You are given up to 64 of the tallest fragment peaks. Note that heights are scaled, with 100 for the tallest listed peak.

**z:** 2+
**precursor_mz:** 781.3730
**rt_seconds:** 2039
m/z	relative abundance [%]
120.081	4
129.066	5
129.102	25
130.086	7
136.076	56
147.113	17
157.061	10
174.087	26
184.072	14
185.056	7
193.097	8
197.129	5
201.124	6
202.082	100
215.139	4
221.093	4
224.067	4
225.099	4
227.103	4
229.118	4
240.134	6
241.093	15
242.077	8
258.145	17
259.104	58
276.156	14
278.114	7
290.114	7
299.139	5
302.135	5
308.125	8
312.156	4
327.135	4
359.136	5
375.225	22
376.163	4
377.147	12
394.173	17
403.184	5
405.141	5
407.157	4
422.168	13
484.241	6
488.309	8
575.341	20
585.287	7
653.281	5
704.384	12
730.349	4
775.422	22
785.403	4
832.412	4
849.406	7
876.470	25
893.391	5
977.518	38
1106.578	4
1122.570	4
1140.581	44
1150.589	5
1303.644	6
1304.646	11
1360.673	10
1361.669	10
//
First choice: NSGYYTTAESIVEK (99%)
PTMs: none
Elemental formula: C68H104N16O26
Precursor mass error: +0.4 ppm
Share of listed intensity explained: 82%
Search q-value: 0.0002
Precursor neutral mass: 1560.731 Da
Cleavage: one end was not made by the enzyme
Peak identities:
b2+ 202.082
b3+ 259.104
imm(Y) 136.076
y10+ 1140.581
y9+ 977.518
a2+ 174.087
y8+ 876.470
y1-H2O+ 129.102
y3+ 375.225
y7+ 775.422
y5+ 575.341
y1+ 147.113
a4+ 394.173
y2-H2O+ 258.145
b3-H2O+ 241.093
b2-H2O+ 184.072
y2+ 276.156
b4+ 422.168
y6+ 704.384
y12+ iso1 1361.669
y12+ 1360.673
GY-CO internal 193.097
b3-NH3+ 242.077
y4+ 488.309
SGY internal 308.125
y1-NH3+ 130.086
b2-NH3+ 185.056
SGY-H2O internal 290.114
y11+ 1303.644
SI internal 201.124
YY-CO internal 299.139
TAE internal 302.135
b4-NH3+ 405.141
TTAE internal 403.184
VE internal 229.118
GY internal 221.093
y10-H2O+ 1122.570
YY internal 327.135

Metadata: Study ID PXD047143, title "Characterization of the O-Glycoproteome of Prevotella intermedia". The specimen is from Prevotella intermedia ATCC 25611 = DSM 20706. Protease for the digest: trypsin. The data come from Orbitrap Fusion Lumos.